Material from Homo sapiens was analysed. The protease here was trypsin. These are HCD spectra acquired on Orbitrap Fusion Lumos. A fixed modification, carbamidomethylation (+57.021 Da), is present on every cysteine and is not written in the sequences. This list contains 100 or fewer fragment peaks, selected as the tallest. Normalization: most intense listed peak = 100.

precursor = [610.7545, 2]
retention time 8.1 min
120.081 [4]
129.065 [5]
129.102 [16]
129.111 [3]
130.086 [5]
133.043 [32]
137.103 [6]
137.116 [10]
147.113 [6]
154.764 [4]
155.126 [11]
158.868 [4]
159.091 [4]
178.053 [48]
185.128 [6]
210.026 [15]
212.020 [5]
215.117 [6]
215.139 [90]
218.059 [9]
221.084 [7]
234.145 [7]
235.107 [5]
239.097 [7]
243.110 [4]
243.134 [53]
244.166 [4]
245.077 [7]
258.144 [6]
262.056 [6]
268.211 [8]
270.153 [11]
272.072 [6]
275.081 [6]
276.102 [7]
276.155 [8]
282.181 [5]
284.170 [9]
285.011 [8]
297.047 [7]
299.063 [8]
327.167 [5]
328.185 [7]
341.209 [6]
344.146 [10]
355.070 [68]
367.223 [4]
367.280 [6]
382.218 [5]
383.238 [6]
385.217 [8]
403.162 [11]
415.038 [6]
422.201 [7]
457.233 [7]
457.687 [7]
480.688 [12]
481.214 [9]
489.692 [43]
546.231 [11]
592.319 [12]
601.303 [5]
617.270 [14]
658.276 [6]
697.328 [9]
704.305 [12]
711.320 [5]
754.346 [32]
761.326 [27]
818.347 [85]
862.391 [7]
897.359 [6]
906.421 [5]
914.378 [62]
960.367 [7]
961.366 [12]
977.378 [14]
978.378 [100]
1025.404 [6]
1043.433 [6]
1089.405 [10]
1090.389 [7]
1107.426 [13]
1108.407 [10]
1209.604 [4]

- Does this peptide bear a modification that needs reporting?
  Yes, report oxidation on M8 and a heavy SILAC label on K11.

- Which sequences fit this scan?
    LECGGSAM[Oxidation]EDK[Label:13C(6)15N(2)]	firm

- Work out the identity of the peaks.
  133.04	imm C(cam)
137.12	y1-H2O+
155.13	y1+
215.14	a2+
218.06	internal CG
243.13	b2+
245.08	internal ED
270.15	y2+
275.08	internal CGG
344.15	y6-NH3++
403.16	b3+
480.69	y9-H2O++
489.69	y9++
546.23	y4+
617.27	y5+
697.33	y7-CH4SO+
704.31	y6+
754.35	y8-CH4SO+
761.33	y7+
818.35	y8+
914.38	y9-CH4SO+
960.37	y9-H2O+
961.37	y9-NH3+
978.38	y9+
1089.41	y10-H2O+
1090.39	y10-NH3+
1107.43	y10+